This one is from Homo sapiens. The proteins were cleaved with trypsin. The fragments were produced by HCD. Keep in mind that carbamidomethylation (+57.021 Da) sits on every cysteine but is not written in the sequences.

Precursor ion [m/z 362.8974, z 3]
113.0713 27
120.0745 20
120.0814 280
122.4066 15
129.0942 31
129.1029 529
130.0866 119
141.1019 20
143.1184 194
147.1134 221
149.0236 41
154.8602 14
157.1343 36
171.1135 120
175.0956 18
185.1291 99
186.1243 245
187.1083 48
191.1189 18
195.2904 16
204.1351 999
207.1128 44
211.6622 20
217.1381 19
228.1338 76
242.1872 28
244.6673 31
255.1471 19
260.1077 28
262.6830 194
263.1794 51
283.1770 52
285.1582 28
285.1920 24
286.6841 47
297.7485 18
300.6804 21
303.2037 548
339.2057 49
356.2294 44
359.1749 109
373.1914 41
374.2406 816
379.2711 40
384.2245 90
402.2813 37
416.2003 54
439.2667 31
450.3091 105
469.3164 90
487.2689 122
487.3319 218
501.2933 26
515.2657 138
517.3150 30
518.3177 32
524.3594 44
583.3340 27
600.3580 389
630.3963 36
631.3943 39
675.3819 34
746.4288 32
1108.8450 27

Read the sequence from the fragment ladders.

Given a precursor m/z of 362.8974 and a charge of 3+, the neutral mass equals 1085.670 Da.

The y ions, taken from the C-terminus, build up from water plus a proton (19.018):
y1 147.1134: +128.0956 = K
y2 204.1351: +57.0217 = G
y3 303.2037: +99.0686 = V
y4 374.2406: +71.0369 = A
y5 487.3319: +113.0913 = L/I
y7 675.3819: +188.0500 = a gap that may be G + M (this step gives no order)
y8 746.4288: +71.0469 = A
The whole peptide (MH+) lies 340.25 above the last y ion, matching a gap, left open

From a start of one proton (1.007), the b ions read from the N-terminal end:
b2 242.1872: +241.1799 = a gap that may be K + L/I (this step gives no order)
b ion 469.3164: +227.1292 = a gap that may be A + R, or L/I + N, or Q + V (this step gives no order)
b ion 600.3580: +131.0416 = M

Across the two ladders, b 242.1872 to the complement of y 746.4288: 99.07 = V
Across the two ladders, b 469.3164 to the complement of y 675.3819: 57.01 = G

Partial sequence: <gap 241.1799>VAGMLAVGK. L is written for L/I.

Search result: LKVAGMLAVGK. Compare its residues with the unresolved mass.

Gap 241.1799 -> LK (241.179)
The peptide's calculated mass is 1085.663 Da.

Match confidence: 99%
Peak identities: 204.1351: y2, 374.2406: y4, 303.2037: y3, 129.1029: y1-H2O, 600.3580: b6, 186.1243: y2-H2O, 147.1134: y1, 487.3319: y5, 143.1184: int(VA-CO), 171.1135: int(VA), 130.0866: y1-NH3, 359.1749: int(VAGM), 185.1291: int(LA), 469.3164: b5, 384.2245: b8-NH3++, 228.1338: int(VAG), 187.1083: y2-NH3, 356.2294: y4-H2O, 373.1914: int(AGML), 157.1343: int(LA-CO), 675.3819: y7, 746.4288: y8, 242.1872: b2, 260.1077: int(AGM), 583.3340: b6-NH3, 285.1920: y3-H2O, 300.6804: b6++